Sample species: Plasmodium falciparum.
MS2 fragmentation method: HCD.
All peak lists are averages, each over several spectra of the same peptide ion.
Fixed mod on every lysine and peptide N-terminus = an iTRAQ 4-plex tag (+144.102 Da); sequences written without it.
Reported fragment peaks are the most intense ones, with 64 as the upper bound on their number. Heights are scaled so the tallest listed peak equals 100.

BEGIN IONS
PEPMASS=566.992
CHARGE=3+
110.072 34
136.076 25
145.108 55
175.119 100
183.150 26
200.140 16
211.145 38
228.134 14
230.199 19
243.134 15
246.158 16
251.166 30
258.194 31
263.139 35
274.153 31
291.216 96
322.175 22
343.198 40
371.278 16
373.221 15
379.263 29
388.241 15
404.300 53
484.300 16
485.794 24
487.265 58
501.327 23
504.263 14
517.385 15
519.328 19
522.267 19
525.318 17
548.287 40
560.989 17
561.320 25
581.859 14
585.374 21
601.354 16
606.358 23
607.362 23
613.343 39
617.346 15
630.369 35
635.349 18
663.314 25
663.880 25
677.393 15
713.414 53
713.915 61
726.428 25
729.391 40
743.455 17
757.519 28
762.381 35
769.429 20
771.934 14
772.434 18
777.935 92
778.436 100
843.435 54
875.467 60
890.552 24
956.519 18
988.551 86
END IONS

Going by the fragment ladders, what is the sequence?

The precursor appears at m/z 566.992 with charge 3+; its neutral mass is 1697.954 Da.

y series read C-terminus first; origin at water plus a proton (19.018):
y1 175.119: +156.101 = R
y3 388.241: +213.122 = a gap that fits G + R, or N + V (order open)
y4 501.327: +113.086 = L/I
y5 630.369: +129.042 = E
y6 743.455: +113.086 = L/I
The last y ion falls 955.51 short of MH+, which corresponds to residues left unassigned

b-ion ladder, read starting at the N-terminus, from a single proton (1.007):
b1 274.153: +273.146 = E with the terminal +144.10
b2 373.221: +99.068 = V
b3 487.265: +114.044 = N
b5 729.391: +242.126 = a gap that fits E + L/I (order open)
b6 843.435: +114.044 = N
b7 956.519: +113.084 = L/I

So far the sequence reads EVN<gap 242.126>NLLEL<gap 213.122>R, with masses in place of the unread parts. Each L may be isoleucine.

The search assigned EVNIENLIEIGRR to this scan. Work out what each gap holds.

242.126: IE, 242.127 by calculation
213.122: GR, 213.123 by calculation
The peptide's calculated mass is 1697.955 Da.

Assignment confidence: 99%
Peak annotations:
* 175.119 = y1
* 713.915 = y12²⁺ iso1
* 487.265 = b3
* 145.108 = intact tag
* 843.435 = b6
* 713.414 = y12²⁺
* 729.391 = b5
* 613.343 = y5-NH3
* 630.369 = y5
* 274.153 = b1
* 251.166 = y4²⁺
* 726.428 = y6-NH3
* 561.320 = parent-NH3³⁺
* 663.880 = y11²⁺
* 485.794 = y8²⁺
* 501.327 = y4
* 956.519 = b7
* 743.455 = y6
* 560.989 = parent-H2O³⁺
* 484.300 = y4-NH3
* 246.158 = a1
* 388.241 = y3
* 373.221 = b2